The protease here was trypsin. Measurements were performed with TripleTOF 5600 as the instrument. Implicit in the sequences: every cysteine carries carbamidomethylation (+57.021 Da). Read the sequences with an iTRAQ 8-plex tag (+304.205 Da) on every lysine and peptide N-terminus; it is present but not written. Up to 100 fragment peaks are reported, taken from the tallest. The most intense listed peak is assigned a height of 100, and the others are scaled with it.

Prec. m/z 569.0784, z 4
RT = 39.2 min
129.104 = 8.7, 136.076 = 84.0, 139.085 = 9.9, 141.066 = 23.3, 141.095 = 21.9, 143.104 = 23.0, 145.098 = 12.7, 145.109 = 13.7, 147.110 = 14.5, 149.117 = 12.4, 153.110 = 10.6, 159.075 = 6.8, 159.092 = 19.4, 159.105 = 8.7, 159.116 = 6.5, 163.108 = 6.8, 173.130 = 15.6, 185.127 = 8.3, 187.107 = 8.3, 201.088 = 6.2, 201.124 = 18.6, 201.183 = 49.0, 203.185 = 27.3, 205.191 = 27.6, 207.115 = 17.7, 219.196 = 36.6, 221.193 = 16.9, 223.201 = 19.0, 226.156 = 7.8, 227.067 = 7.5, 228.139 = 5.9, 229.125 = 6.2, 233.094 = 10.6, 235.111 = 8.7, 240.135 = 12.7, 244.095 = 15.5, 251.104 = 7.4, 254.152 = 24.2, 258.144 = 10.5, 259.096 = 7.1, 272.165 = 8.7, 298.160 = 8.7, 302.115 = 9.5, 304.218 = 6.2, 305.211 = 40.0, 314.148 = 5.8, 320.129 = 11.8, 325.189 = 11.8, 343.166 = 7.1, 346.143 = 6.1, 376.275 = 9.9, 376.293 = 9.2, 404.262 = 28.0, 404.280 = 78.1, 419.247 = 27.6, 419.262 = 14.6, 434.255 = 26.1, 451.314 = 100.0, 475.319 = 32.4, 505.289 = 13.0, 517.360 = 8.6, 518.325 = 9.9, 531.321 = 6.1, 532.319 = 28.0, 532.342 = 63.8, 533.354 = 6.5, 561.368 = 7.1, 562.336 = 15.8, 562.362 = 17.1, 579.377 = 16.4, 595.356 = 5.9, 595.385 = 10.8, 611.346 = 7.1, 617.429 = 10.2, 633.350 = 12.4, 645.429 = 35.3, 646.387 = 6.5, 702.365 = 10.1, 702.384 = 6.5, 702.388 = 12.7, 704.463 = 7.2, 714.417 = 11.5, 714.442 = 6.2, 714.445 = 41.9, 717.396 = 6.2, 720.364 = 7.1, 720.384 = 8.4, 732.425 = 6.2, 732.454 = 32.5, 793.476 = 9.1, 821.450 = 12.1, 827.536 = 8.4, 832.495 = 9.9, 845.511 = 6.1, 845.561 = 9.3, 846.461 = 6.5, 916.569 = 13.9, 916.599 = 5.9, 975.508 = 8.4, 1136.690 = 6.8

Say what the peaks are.
451.31	y1 +K
579.38	y2 +Q
793.48	y4 +DV
404.28	b1 +V
475.32	b2 +A
532.34	b3 +G
645.43	b4 +I
732.45	b5 +S
916.57	b7 +LA
561.37	y2-H2O
714.45	b5-H2O
827.54	b6-H2O
376.29	a1
617.43	a4
704.46	a5
240.14	GIS-H2O internal
258.14	GIS internal
136.08	imm Y
305.21	intact tag

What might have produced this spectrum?
VAGISLAYSSVQDVQK
Estimated probability: 0.99